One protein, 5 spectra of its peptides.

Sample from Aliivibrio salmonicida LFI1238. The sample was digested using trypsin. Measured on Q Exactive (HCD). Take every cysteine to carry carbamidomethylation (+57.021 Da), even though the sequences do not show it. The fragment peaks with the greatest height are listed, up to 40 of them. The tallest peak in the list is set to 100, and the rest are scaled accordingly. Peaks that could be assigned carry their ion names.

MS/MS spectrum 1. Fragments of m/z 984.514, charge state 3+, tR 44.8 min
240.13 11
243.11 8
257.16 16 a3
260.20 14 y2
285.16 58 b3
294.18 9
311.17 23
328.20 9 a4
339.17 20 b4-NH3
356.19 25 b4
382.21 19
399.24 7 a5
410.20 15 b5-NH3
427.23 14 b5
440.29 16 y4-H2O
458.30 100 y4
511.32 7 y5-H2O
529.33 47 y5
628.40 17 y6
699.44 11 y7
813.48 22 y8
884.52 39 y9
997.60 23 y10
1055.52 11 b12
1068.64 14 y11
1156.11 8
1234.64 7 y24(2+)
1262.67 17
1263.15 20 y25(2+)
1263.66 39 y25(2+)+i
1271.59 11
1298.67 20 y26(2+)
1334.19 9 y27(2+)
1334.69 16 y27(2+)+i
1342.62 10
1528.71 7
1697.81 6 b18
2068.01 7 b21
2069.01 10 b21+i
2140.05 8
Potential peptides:
1. GNLAAGGTGEARPLSETDWAIANAVAPTLK | 0.99

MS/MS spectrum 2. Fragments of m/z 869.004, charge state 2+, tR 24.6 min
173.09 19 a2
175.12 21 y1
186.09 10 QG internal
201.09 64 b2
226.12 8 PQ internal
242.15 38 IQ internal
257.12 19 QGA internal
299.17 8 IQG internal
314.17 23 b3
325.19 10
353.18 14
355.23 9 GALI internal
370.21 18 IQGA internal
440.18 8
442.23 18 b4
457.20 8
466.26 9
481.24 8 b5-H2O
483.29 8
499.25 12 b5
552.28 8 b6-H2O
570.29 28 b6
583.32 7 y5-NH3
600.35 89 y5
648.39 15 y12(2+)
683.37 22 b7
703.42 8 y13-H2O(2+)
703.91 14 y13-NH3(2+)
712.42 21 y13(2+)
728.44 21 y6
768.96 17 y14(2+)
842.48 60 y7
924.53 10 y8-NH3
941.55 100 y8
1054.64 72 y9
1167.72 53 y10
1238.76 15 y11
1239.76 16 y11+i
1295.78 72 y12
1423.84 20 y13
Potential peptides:
1. AEIQGALIVNKPQSLR | 0.99

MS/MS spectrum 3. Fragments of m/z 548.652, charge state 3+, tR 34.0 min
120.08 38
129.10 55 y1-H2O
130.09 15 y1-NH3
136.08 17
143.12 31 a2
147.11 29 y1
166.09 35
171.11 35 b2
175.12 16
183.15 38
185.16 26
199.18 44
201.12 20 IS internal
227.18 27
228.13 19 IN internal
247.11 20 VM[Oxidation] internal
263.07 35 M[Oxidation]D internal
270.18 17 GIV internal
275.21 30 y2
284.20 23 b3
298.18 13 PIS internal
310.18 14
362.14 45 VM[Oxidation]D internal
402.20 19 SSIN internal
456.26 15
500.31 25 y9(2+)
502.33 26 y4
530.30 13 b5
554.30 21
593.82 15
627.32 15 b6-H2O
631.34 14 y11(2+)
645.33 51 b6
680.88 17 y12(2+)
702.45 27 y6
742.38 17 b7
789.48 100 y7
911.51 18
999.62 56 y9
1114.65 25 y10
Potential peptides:
1. LGIVM[Oxidation]DPISSINIKK | 0.99

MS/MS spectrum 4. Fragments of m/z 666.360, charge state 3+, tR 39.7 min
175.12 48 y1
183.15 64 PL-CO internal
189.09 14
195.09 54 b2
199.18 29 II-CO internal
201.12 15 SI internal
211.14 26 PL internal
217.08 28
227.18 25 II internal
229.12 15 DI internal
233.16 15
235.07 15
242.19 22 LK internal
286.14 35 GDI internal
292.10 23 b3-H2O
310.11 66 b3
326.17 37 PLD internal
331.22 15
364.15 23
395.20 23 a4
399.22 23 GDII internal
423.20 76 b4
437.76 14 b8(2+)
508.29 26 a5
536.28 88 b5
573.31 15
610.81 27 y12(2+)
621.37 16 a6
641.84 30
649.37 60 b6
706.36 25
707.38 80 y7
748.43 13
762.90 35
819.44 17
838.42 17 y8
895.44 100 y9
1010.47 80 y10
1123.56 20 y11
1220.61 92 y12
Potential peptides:
1. HGDIILKPLDGMGGASIFR | 0.99

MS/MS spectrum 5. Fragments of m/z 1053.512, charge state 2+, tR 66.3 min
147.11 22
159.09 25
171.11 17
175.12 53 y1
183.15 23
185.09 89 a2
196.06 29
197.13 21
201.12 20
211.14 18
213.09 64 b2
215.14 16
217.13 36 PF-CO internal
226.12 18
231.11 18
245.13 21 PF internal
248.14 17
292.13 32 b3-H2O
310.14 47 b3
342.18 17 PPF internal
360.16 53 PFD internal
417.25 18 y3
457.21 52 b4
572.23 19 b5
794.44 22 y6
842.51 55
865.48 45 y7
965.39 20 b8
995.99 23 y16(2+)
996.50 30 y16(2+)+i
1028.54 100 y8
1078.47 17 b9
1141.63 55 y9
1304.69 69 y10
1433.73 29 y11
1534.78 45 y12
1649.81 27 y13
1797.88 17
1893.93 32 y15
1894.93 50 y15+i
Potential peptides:
1. DPPFDTEYIYATYILER | 0.99

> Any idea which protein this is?
Glutathione synthetase (gshB, B6EMV4).

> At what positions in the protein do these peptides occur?
LGIVMDPISSINIKK (14-28), DPPFDTEYIYATYILER (98-114), AEIQGALIVNKPQSLR (115-130), HGDIILKPLDGMGGASIFR (164-182), GNLAAGGTGEARPLSETDWAIANAVAPTLK (244-273).

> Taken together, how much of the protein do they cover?
Sequence coverage is 30% (97 of 328 residues).